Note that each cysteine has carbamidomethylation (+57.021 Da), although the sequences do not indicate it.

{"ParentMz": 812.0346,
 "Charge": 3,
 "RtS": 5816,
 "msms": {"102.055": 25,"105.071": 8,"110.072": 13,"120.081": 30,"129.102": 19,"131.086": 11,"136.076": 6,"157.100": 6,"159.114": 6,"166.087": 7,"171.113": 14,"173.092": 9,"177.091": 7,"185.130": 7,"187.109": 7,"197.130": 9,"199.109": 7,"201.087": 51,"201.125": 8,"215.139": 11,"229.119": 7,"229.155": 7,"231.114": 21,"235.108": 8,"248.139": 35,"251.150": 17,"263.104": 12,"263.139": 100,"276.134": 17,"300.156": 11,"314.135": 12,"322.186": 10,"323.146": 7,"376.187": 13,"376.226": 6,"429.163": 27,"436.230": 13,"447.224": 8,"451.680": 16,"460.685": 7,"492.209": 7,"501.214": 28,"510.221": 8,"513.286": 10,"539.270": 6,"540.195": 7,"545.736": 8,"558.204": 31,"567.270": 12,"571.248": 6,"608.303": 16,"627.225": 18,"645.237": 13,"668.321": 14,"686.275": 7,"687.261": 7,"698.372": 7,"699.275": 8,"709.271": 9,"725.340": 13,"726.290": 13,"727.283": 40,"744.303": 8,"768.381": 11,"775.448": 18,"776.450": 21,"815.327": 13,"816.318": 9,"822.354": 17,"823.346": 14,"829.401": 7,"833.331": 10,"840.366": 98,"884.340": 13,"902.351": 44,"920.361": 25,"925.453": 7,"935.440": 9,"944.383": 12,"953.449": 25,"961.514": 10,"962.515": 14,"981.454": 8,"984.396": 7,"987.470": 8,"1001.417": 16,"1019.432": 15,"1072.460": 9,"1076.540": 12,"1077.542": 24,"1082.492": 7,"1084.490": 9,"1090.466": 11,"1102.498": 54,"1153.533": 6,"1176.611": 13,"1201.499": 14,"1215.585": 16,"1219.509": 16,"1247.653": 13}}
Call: QFPTDDESVAEIN(+0.98)GTMNAHLPF (0.99)
Monoisotopic mass: 2433.0795 Da | Error: +1.0 ppm | Cleavages seen: 15 of 21 | Organism: Homo sapiens | Neutral mass: 2433.082 Da
Matched peaks:
m/z 102.055: imm. E
m/z 110.072: imm. H
m/z 120.081: imm. F
m/z 166.087: y1
m/z 248.139: a2
m/z 263.139: y2
m/z 276.134: b2
m/z 300.156: VAE internal
m/z 314.135: PTD internal
m/z 322.186: AHL internal
m/z 323.146: NAH internal
m/z 376.226: y3
m/z 429.163: PTDD internal
m/z 436.230: NAHL internal
m/z 513.286: y4
m/z 558.204: PTDDE internal
m/z 571.248: b5-H2O
m/z 608.303: y11 2+
m/z 645.237: PTDDES internal
m/z 686.275: b6-H2O
m/z 687.261: b6-NH3
m/z 698.372: y6
m/z 815.327: b7-H2O
m/z 829.401: y7
m/z 833.331: b7
m/z 902.351: b8-H2O
m/z 920.361: b8
m/z 987.470: y9
m/z 1001.417: b9-H2O
m/z 1019.432: b9
m/z 1072.460: b10-H2O
m/z 1084.490: y10-H2O
m/z 1090.466: b10
m/z 1102.498: y10
m/z 1153.533: y21 2+
m/z 1201.499: b11-H2O
m/z 1215.585: y11
m/z 1219.509: b11

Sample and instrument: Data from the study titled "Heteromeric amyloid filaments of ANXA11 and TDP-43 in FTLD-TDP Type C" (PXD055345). In terms of species, the sample is from Homo sapiens. Digestion protease: chymotrypsin. The fragmentation method was HCD, and the measurements were made on Q Exactive Plus.